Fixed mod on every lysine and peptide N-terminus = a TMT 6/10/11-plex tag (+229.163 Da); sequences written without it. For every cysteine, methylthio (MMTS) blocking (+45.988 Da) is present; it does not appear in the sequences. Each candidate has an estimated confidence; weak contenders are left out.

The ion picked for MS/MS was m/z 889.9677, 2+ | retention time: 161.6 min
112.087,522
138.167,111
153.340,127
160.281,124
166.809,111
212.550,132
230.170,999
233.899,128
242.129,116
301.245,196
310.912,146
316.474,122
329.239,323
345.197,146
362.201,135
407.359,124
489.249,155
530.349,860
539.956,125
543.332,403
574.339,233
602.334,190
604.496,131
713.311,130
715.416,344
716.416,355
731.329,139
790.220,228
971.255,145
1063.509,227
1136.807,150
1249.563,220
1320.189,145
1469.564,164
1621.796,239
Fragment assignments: y3+ +PGK = 530.349, y5+ +GE = 716.416, b1+ +D = 345.197, b3+ +GS = 489.249, b4+ +L = 602.334, b5+ +I = 715.416, b8+ +CQA = 1063.509, b10+ +GE = 1249.563, a4+ = 574.339, intact tag = 230.170
Candidate: DGSLICQAGEPGK (confidence 99%)
Chemical formula: C69[13C]8H129N17[15N]2O24S2
Error: +5.6 ppm
Bond coverage: 6 of 12
Species: Oryctolagus cuniculus
Neutral mass: 1777.921 Da
Order not fixed by the main ion series: G2-S3, C6-A8, G9-E10, P11-K13

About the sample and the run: Sample organism: Oryctolagus cuniculus. Experimental condition: strain: New Zealand White; material: left ventricular myocardium; tmt channels: daunorubicin-treated and saline control, 3 animals each. Digestion of the proteins employed trypsin. Fragmentation was carried out by HCD, with Q Exactive as the instrument.